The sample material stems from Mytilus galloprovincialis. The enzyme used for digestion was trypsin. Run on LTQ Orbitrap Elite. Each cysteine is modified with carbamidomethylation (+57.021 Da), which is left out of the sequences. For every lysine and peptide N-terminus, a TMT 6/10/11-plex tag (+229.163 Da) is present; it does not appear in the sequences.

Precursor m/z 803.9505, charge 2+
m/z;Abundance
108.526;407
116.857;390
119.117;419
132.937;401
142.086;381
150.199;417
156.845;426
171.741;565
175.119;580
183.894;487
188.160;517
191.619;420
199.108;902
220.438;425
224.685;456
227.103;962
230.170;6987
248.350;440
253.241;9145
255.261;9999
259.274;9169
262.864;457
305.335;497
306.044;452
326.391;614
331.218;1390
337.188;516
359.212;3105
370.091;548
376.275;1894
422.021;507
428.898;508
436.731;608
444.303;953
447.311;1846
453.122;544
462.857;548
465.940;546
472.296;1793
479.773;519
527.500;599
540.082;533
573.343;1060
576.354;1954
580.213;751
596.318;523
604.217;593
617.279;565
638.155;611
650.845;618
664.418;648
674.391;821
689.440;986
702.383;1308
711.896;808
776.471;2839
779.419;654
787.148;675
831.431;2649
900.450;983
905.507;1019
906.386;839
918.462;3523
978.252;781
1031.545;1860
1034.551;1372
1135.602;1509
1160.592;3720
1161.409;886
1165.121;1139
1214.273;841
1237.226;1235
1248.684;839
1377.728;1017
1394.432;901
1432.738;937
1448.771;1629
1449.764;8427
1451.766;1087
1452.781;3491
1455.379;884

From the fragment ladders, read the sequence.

A neutral mass of 1605.886 Da follows from the precursor at m/z 803.9505 with charge 2+.

The y ions, taken from the C-terminus, build up from water plus a proton (19.018):
y1 376.275: +357.257 = K(+229.16)
y2 447.311: +71.036 = A
y3 576.354: +129.043 = E
y4 689.440: +113.086 = L/I
y5 776.471: +87.031 = S
y6 905.507: +129.036 = E
y7 1034.551: +129.044 = E
y8 1135.602: +101.051 = T
y9 1248.684: +113.082 = L/I
Step from the final y ion to the whole peptide (MH+): 358.21 = E with the terminal +229.16

b ladder, read from the N-terminal end, beginning with a proton (1.007):
b1 359.212: +358.205 = E with the terminal +229.16
b2 472.296: +113.084 = L/I
b3 573.343: +101.047 = T
b4 702.383: +129.040 = E
b5 831.431: +129.048 = E
b6 918.462: +87.031 = S
b7 1031.545: +113.083 = L/I
b8 1160.592: +129.047 = E
Beyond the last b ion, up to the whole peptide (MH+, less water): 428.29 = tentatively A + K(+229.16), order unknown

The spectrum is assigned to ELTEESLEAK, calculated mass 1605.887 Da. Telling L from I takes more than these masses.

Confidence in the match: almost certain
Annotated peaks: 230.170 [whole tag], 1160.592 [b8], 918.462 [b6], 359.212 [b1], 776.471 [y5], 831.431 [b5], 576.354 [y3], 376.275 [y1], 1031.545 [b7], 447.311 [y2], 472.296 [b2], 1135.602 [y8], 331.218 [a1], 1034.551 [y7], 702.383 [b4], 573.343 [b3], 905.507 [y6], 689.440 [y4], 900.450 [b6-18], 444.303 [a2], 1248.684 [y9], 674.391 [a4]